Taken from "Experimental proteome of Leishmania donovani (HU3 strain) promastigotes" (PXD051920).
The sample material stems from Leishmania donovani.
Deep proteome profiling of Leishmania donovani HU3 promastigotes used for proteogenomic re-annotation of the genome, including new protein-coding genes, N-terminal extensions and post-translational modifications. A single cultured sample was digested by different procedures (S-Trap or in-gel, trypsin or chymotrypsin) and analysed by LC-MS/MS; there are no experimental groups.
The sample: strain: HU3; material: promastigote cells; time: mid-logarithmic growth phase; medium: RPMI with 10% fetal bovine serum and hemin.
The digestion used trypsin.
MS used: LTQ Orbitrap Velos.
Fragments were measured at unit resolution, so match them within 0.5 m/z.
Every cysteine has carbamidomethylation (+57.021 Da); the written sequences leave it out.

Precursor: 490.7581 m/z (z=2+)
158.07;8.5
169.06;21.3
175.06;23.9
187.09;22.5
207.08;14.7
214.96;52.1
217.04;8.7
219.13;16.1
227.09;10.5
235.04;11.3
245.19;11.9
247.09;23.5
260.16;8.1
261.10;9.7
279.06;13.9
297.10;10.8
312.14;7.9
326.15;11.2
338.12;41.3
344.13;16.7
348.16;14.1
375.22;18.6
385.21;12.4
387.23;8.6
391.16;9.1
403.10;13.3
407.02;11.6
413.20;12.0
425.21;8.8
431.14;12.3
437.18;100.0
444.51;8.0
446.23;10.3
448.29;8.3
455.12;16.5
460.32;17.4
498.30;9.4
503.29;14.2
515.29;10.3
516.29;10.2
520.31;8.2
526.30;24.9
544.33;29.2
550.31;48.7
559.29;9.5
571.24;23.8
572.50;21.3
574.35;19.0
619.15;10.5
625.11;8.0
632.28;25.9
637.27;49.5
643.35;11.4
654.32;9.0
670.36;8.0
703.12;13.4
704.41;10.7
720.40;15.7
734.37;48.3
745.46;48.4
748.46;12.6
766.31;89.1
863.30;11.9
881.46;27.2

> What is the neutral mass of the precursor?
In daltons, 979.502, from (m/z − 1.00728) × 2.

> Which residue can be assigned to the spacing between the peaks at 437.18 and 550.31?
Between the peaks lies a gap of 113.13, matching leucine or isoleucine (L/I), for which the residue mass is 113.08.

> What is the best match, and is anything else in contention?
VDESIVYR
Assignment confidence: confident, 99%

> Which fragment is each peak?
- 158.07: y1-NH3
- 175.06: y1
- 187.09: a2
- 214.96: b2
- 326.15: b3-H2O
- 338.12: y2
- 344.13: b3
- 413.20: b4-H2O
- 431.14: b4
- 437.18: y3
- 550.31: y4
- 637.27: y5
- 643.35: b6
- 766.31: y6
- 881.46: y7

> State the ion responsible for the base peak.
The ion y3 gives the peak at m/z 437.18; it corresponds to the last 3 residues (VYR), charge 1+.

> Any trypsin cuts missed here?
The peptide contains none.

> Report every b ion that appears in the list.
b2, b3, b4 and b6.

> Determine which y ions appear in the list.
y1, y2, y3, y4, y5, y6 and y7.